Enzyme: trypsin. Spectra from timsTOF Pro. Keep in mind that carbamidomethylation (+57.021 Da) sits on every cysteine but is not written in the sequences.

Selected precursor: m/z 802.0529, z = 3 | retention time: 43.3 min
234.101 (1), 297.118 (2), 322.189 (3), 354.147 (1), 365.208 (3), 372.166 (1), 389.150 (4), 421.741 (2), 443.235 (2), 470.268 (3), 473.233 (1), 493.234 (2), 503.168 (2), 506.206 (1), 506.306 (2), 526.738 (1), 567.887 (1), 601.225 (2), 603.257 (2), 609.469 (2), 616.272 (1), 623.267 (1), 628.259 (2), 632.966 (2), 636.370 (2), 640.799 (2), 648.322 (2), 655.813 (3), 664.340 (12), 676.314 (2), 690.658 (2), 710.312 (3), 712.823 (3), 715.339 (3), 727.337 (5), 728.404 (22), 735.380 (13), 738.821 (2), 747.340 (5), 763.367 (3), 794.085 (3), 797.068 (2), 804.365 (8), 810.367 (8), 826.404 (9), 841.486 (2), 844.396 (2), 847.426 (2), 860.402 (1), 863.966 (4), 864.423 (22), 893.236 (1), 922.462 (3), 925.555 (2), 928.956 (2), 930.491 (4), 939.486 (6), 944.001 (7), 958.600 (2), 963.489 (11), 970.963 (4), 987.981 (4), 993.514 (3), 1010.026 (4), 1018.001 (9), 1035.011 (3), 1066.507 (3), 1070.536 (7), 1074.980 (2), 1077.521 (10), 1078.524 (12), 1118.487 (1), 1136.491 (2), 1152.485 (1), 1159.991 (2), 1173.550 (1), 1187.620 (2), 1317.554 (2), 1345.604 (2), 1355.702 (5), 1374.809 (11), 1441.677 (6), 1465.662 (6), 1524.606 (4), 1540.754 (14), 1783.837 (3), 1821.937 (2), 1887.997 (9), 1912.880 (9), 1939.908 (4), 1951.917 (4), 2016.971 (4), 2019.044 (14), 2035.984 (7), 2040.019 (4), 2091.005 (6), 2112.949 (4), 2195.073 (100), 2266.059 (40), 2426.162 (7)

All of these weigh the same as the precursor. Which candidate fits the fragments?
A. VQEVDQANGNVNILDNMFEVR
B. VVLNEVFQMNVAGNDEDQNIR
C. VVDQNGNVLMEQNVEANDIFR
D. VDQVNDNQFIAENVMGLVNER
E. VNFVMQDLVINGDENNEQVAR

Answer: C
Counting the matched b and y ions gives 0 for A, 0 for B, 14 for C, 1 for D and 1 for E.

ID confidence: 99%
Marked peaks: y_2 322.189, y_5 664.340, y_6 735.380, y_7 864.423, y_8 963.489, y_9 1077.521, y_12 1465.662, y_18 2091.005, b_7 727.337, b_8 826.404, b_9 939.486, b_10 1070.536, b_13 1441.677, b_14 1540.754, b_7-NH3 710.312, b_9-NH3 922.462, b_18-H2O 1951.917, int MEQ 389.150, y_9 iso1 1078.524